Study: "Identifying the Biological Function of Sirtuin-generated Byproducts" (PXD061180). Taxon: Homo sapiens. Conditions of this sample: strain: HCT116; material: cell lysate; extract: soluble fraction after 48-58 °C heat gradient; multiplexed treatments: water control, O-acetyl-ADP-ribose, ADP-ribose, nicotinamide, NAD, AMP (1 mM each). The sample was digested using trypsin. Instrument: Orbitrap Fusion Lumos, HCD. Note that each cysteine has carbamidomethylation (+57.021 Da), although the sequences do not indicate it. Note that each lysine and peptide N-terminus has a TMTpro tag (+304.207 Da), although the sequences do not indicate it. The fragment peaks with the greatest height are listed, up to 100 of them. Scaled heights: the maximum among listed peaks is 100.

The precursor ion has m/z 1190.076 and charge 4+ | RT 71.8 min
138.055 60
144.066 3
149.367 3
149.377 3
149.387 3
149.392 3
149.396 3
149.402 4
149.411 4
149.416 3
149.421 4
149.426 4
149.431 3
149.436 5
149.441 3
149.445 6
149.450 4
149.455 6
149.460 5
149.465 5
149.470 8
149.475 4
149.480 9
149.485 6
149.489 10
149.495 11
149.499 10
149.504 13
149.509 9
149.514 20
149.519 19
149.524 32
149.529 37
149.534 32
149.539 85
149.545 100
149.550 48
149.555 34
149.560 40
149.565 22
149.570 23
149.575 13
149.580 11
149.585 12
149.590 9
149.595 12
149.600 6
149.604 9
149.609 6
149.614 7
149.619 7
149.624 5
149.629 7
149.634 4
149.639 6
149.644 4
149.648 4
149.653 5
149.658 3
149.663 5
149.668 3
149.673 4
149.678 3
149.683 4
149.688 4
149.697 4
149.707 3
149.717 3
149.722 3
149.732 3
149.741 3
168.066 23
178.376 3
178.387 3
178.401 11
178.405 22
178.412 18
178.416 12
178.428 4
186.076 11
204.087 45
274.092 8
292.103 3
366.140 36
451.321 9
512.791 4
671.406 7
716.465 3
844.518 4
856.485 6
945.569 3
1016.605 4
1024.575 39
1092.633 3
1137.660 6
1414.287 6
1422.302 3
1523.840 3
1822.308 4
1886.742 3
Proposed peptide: QVALQTFGN(HexNAc4Hex5NeuAc1)QTTIIPAGGAGYK (prob. 0.90)
Theoretical neutral mass: 4756.2609 Da | Matched intensity: 24% | Bonds covered: 9 of 21 | From protein: Golgi-resident adenosine 3',5'-bisphosphate 3'-phosphatase (BPNT2, Q9NX62) | Species: Homo sapiens | Order taken from the database: Q1-L4, G8-I13, P15-A16, G17-A19, G20-Y21
Peaks accounted for:
| m/z | ion |
|---|---|
| 138.055 | oxonium HexNAc fragment |
| 144.066 | oxonium HexNAc fragment |
| 168.066 | oxonium HexNAc-2H2O |
| 186.076 | oxonium HexNAc-H2O |
| 204.087 | oxonium HexNAc |
| 274.092 | oxonium NeuAc-H2O |
| 292.103 | oxonium NeuAc |
| 366.140 | oxonium HexHexNAc |
| 451.321 | y1 |
| 512.791 | y8^2 |
| 671.406 | y3 |
| 716.465 | b4 |
| 844.518 | b5 |
| 856.485 | y6 |
| 945.569 | b6 |
| 1024.575 | y8 |
| 1092.633 | b7 |
| 1137.660 | y9 |
| 1422.302 | Y0^2 |
| 1523.840 | Y1^2 |